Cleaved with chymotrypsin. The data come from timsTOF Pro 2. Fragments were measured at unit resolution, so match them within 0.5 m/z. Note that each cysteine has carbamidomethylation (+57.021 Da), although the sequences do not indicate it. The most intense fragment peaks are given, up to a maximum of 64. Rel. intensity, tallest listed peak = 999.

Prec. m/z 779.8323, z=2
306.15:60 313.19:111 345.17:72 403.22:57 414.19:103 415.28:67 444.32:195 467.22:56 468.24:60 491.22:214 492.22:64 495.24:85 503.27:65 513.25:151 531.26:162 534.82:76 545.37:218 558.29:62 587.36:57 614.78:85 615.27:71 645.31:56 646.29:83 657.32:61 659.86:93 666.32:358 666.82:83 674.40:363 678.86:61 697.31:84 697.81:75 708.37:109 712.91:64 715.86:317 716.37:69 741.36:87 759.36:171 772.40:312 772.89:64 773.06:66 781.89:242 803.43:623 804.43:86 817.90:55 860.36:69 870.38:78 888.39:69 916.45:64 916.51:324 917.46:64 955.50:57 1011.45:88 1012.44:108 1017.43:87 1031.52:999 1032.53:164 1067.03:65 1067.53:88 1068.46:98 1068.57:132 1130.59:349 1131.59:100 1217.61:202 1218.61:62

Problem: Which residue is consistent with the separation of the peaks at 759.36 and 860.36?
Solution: Spacing 101.00 -> threonine (T), residue mass 101.05.

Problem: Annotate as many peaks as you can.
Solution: 306.15 b3+; 313.19 y2+; 403.22 b4-NH3+; 491.22 b5+; 492.22 b5+ isotope; 531.26 b6-NH3+; 645.31 b7+; 741.36 b8-H2O+; 759.36 b8+; 860.36 b9+; 1011.45 y9+; 1031.52 b11+; 1032.53 b11+ isotope; 1068.57 y10+

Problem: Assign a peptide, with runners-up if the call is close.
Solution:
1. SM(ox)ANAGPNTNGSQFF: probable
2. SMANSGPNTNGSQFF: unlikely
The fragments do not clearly separate these candidates.